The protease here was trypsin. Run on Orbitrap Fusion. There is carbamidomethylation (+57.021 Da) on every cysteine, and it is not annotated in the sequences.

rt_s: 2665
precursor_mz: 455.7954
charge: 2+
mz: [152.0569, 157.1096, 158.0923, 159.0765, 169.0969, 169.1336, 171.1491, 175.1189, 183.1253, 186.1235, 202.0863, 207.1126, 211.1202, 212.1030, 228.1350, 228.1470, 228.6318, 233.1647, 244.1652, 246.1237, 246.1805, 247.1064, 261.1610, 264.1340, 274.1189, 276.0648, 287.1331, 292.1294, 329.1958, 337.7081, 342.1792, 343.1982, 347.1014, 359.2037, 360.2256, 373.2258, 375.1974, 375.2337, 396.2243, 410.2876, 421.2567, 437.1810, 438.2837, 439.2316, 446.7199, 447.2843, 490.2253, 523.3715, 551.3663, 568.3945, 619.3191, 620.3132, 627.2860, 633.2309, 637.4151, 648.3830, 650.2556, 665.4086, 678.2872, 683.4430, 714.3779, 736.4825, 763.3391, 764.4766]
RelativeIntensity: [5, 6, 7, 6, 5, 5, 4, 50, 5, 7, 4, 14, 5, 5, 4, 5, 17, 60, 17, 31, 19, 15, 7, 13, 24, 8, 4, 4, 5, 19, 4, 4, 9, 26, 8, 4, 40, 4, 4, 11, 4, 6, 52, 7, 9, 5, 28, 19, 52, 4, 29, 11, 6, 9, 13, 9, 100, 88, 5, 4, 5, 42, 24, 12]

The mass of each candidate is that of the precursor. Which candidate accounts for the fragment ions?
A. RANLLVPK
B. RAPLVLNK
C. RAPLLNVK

(C)
Matching b and y ions: 4 for A, 4 for B and 8 for C.

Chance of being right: 99%
Annotation: b2-NH3 (211.1202), b2 (228.1470), y2 (246.1805), y3-NH3 (343.1982), y3 (360.2256), a4 (410.2876), b4-NH3 (421.2567), b4 (438.2837), p-NH3(2+) (447.2843), a5 (523.3715), b5 (551.3663), a6 (637.4151), b6-NH3 (648.3830), b6 (665.4086), y6 (683.4430), a7 (736.4825), b7 (764.4766)
Probable co-eluting peptide: FLCDAER, charge 2, m/z 455.71; its peaks: y1 (175.1189), b2 (261.1610), y3 (375.1974), y4 (490.2253), y5 (650.2556), y6 (763.3391)